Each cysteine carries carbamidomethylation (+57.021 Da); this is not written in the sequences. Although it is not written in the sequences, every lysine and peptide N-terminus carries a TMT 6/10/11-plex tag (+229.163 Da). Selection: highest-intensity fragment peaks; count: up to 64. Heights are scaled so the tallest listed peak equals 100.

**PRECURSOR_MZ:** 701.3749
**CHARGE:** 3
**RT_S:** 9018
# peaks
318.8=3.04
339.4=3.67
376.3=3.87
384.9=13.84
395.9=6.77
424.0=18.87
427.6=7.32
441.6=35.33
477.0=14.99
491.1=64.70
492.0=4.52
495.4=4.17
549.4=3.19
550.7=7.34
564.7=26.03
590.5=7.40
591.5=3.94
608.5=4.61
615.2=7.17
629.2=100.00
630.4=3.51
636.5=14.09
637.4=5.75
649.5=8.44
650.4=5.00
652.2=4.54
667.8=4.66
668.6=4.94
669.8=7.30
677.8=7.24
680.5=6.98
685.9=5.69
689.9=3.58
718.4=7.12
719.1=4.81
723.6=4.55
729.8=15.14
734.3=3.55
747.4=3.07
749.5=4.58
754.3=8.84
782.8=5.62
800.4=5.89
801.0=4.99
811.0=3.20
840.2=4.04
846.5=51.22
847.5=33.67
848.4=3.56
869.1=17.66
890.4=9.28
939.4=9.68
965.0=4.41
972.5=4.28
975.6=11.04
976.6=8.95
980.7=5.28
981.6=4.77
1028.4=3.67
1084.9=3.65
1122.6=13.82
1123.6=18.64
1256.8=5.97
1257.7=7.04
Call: QHLCLVFEPLSM[+15.9949]NLR 0.99
PTMs: oxidation on M12
Theoretical neutral mass: 2101.1015 Da
Share of listed intensity explained: 59%
Backbone bonds with an ion: 10 of 14
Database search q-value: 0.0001
From protein: Serine/threonine-protein kinase PRP4 homolog (PRP4K, Q13523)
Residues: 761-775
Measured neutral mass: 2101.103 Da
Fragment annotation:
629.2 → b(8)++
491.1 → b(6)++
846.5 → y(7)
441.6 → b(5)++
847.5 → y(7) 13C
564.7 → b(7)++
424.0 → y(7)++
636.5 → y(5)
384.9 → b(4)++
1122.6 → y(9)
975.6 → y(8)
590.5 → b(3)-H2O
1256.8 → b(8)
637.4 → y(5) 13C
980.7 → b(6)
608.5 → b(3)
749.5 → y(6)
495.4 → b(2)
549.4 → y(4)

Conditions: Sample source (organism): Homo sapiens. Sample details: run type: fraction series; strain: Jurkat; material: cells; health: T-cell acute lymphoblastic leukemia cell line; time: 4 hours; tmt channels: vehicle (DMSO) x3, ALV1 1 µM, ALV2 1 µM; fraction: 17. The protein sample was treated with trypsin for digestion. Acquisition details: instrument Orbitrap Fusion Lumos, fragmentation CID. Expect fragment mass errors of up to 0.5 m/z.